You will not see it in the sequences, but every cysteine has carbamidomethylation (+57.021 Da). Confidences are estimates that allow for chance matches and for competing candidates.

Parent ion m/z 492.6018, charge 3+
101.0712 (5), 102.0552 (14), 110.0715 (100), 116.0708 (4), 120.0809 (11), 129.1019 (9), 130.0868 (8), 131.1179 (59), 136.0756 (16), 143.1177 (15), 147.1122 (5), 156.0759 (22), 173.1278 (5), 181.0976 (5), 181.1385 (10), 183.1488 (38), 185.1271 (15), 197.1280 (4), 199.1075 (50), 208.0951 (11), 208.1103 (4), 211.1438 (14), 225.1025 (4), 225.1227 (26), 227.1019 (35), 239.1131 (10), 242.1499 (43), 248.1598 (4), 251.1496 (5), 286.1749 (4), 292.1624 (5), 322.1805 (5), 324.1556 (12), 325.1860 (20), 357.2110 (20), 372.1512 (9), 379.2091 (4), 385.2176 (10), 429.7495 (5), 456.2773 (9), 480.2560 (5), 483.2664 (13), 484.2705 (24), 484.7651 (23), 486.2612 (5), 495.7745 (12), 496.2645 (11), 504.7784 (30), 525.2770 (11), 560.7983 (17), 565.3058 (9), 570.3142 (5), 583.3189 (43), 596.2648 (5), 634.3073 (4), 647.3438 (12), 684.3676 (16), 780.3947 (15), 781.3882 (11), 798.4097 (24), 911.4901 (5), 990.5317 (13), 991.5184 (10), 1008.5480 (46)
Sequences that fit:
- LQPEPINTPTHTK [99%]
Mods: none; Elemental formula: C65H106N18O21; Calculated monoisotopic mass: 1474.7780 Da; Precursor error: +3.8 ppm; Protein: Proliferation marker protein Ki-67 (MKI67, P46013); Protein positions: 1010-1022
Matched peaks:
101.0712 5 imm. Q
102.0552 14 imm. E
110.0715 100 imm. H
116.0708 4 y2-NH3(2+)
120.0809 11 unassigned
129.1019 9 y1-H2O
130.0868 8 y1-NH3
131.1179 59 unassigned
136.0756 16 unassigned
143.1177 15 unassigned
147.1122 5 y1
156.0759 22 unassigned
173.1278 5 unassigned
181.0976 5 int. TP-H2O
181.1385 10 unassigned
183.1488 38 int. PI-CO
185.1271 15 unassigned
197.1280 4 unassigned
199.1075 50 int. TP
208.0951 11 unassigned
208.1103 4 unassigned
211.1438 14 int. PI
225.1025 4 unassigned
225.1227 26 b2-NH3
227.1019 35 int. PE
239.1131 10 int. TH
242.1499 43 b2
248.1598 4 y2
251.1496 5 unassigned
286.1749 4 unassigned
292.1624 5 y5(2+)
322.1805 5 b3-NH3
324.1556 12 int. PEP
325.1860 20 int. PIN
357.2110 20 unassigned
372.1512 9 unassigned
379.2091 4 unassigned
385.2176 10 y3
429.7495 5 unassigned
456.2773 9 unassigned
480.2560 5 unassigned
483.2664 13 unassigned
484.2705 24 unassigned
484.7651 23 unassigned
486.2612 5 y4
495.7745 12 y9-H2O(2+)
496.2645 11 y9-NH3(2+)
504.7784 30 y9(2+)
525.2770 11 unassigned
560.7983 17 unassigned
565.3058 9 b5
570.3142 5 unassigned
583.3189 43 y5
596.2648 5 unassigned
634.3073 4 unassigned
647.3438 12 unassigned
684.3676 16 y6
780.3947 15 y7-H2O
781.3882 11 y7-NH3
798.4097 24 y7
911.4901 5 y8
990.5317 13 b9
991.5184 10 y9-NH3
1008.5480 46 y9

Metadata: This sample is of Homo sapiens origin. Sample details: material: cultured cells; method: SILAC triplex (light, medium, heavy), Q Exactive HCD DDA; mixed cell types: embryonic stem cells, embryonic stem cell-derived MSC, bone marrow-derived MSC; extract: nuclear protein fraction; fraction: 8. The technique used to fragment the peptides was HCD.